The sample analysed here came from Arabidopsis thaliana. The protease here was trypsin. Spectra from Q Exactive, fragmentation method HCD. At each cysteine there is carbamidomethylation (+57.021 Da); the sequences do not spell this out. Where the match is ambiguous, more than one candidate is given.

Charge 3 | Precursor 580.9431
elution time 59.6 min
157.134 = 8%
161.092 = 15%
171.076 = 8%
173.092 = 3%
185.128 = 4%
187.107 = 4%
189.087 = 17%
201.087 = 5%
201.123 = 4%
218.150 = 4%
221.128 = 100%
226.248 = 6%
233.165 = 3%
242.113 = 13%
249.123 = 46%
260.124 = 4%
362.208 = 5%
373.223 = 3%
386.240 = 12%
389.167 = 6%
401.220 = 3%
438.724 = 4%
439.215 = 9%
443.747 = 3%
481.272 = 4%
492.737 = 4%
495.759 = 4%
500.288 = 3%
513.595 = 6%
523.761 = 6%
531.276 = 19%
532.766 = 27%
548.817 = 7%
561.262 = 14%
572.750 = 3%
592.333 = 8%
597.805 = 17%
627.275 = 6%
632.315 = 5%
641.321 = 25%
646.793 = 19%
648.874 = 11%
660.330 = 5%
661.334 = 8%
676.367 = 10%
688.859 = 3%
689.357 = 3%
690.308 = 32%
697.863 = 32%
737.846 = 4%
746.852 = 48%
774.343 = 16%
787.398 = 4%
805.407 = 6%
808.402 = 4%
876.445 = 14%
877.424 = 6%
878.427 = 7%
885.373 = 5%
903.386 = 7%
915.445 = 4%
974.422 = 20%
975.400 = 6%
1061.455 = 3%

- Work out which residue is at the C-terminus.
  K (lysine).

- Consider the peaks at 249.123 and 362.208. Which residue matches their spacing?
  The match is leucine or isoleucine (L/I): gap 113.085, residue mass 113.084.

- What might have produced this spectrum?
  TFISPLS(ph)PHKS(ph)PAAK
Confidence in the match: very high
Lower-ranked matches: none in contention

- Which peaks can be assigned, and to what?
  * 218.150 = y2
* 386.240 = y4
* 915.445 = y8
* 646.793 = y11 2+
* 690.308 = y12 2+
* 746.852 = y13 2+
* 249.123 = b2
* 362.208 = b3
* 201.123 = y2-NH3
* 492.737 = y9-H3PO4 2+
* 597.805 = y11-H3PO4 2+
* 641.321 = y12-H3PO4 2+
* 697.863 = y13-H3PO4 2+
* 737.846 = y13-H2O 2+
* 221.128 = a2

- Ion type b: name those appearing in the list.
  b2 and b3.

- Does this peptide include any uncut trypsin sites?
  1 left uncut: after K10.

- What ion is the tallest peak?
  That peak, m/z 221.128, is a2: the first 2 residues (TF), charge 1+, minus CO.